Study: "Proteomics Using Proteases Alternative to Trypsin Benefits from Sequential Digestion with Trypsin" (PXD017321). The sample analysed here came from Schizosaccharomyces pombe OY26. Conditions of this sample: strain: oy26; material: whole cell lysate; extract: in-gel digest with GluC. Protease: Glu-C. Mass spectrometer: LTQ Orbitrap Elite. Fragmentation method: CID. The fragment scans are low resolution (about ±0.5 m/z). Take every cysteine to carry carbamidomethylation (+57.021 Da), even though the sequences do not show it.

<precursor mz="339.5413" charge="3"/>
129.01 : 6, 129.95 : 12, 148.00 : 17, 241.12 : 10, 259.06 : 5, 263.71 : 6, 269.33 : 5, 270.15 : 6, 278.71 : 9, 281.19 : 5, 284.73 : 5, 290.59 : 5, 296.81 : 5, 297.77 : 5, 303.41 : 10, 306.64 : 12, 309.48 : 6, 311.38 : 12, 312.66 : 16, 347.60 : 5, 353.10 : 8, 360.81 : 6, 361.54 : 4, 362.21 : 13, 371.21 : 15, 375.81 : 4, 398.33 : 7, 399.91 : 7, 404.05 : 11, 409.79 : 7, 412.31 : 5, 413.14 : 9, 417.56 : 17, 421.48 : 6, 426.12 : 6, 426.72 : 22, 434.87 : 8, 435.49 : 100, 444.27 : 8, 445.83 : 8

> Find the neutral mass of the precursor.
The value is 1015.602 Da, the product of (m/z − 1.00728) and 3.

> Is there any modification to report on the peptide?
No, there is none to report.

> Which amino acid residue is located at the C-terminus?
It is glutamate (E).

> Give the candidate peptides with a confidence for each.
- RLKKLTEE (98%)

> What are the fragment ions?
148.00 [y1]; 270.15 [b2]; 311.38 [b5-H2O^2+]; 371.21 [b6^2+]; 398.33 [b3]; 435.49 [b7^2+]